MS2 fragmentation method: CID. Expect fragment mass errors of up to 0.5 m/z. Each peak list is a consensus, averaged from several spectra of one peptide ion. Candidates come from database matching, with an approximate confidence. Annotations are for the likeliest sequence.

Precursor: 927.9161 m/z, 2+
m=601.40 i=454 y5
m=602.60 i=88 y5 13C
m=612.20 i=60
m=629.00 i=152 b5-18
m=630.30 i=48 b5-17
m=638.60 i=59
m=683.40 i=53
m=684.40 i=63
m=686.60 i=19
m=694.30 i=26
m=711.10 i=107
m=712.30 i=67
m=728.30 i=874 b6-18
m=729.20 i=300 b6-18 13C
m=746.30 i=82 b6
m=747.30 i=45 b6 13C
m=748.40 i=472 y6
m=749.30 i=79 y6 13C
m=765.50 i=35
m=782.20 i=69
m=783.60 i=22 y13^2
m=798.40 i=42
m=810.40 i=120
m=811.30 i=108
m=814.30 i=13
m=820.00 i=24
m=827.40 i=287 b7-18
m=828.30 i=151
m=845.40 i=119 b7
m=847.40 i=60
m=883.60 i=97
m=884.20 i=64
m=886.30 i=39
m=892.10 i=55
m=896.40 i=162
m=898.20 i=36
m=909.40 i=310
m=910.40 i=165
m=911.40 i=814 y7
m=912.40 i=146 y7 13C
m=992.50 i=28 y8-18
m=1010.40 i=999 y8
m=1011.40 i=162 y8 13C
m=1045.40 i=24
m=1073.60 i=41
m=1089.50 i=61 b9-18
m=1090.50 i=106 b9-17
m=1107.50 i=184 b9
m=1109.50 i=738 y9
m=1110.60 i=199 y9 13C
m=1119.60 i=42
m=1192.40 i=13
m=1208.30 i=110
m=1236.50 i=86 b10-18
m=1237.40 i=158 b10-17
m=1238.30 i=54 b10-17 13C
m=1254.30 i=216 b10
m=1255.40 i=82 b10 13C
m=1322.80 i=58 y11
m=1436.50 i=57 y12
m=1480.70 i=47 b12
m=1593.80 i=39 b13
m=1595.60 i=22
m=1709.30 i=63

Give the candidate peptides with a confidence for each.
EC[Carbamidomethyl]ENNVVVYM[Oxidation]PEIDK
Confidence in the match: 99%